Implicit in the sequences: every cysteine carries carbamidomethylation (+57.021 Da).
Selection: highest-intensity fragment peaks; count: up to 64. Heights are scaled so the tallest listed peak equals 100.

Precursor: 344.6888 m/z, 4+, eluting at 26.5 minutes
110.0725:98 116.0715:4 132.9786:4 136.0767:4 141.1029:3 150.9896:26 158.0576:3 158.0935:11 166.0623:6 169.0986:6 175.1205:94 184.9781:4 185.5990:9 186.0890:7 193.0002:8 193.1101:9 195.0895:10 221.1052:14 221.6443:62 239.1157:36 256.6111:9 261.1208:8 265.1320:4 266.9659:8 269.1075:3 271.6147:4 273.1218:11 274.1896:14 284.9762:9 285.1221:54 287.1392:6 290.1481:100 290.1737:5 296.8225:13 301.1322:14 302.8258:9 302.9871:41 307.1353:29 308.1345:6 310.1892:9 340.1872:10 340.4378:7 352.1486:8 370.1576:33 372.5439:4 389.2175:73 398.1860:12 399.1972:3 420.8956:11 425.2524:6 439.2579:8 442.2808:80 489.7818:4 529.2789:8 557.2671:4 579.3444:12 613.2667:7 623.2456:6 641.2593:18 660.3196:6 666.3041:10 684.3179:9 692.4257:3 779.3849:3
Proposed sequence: PYHTGQLHPAVR (almost certain)
Modifications: none; Mass error: +7.6 ppm; Intensity explained: 49%; Backbone bonds with an ion: 8 of 11; Order not shown by the fragments: P1-Y2, G5-Q6, P9-A10
Peaks accounted for:
110.0725 98 immonium H
116.0715 4 none
132.9786 4 none
136.0767 4 immonium Y
141.1029 3 internal-PA-CO
150.9896 26 none
158.0576 3 none
158.0935 11 y1-NH3
166.0623 6 none
169.0986 6 internal-PA
175.1205 94 y1
184.9781 4 none
185.5990 9 none
186.0890 7 internal-GQ
193.0002 8 none
193.1101 9 none
195.0895 10 none
221.1052 14 internal-HT-H2O
221.6443 62 y4(2+)
239.1157 36 internal-HT
256.6111 9 none
261.1208 8 none
265.1320 4 none
266.9659 8 none
269.1075 3 none
271.6147 4 none
273.1218 11 none
274.1896 14 y2
284.9762 9 none
285.1221 54 none
287.1392 6 internal-TGQ
290.1481 100 none
290.1737 5 y5(2+)
296.8225 13 none
301.1322 14 internal-YH
302.8258 9 none
302.9871 41 none
307.1353 29 none
308.1345 6 none
310.1892 9 none
340.1872 10 precursor-H2O(4+)
340.4378 7 precursor-H2O(4+) M+1
352.1486 8 none
370.1576 33 none
372.5439 4 y10(3+)
389.2175 73 none
398.1860 12 b3
399.1972 3 none
420.8956 11 none
425.2524 6 y4-NH3
439.2579 8 y8(2+)
442.2808 80 y4
489.7818 4 y9(2+)
529.2789 8 none
557.2671 4 none
579.3444 12 y5
613.2667 7 none
623.2456 6 none
641.2593 18 none
660.3196 6 none
666.3041 10 b6-H2O
684.3179 9 b6
692.4257 3 y6
779.3849 3 b7-H2O

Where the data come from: Sampled organism(s): Homo sapiens. The fragments were produced by HCD.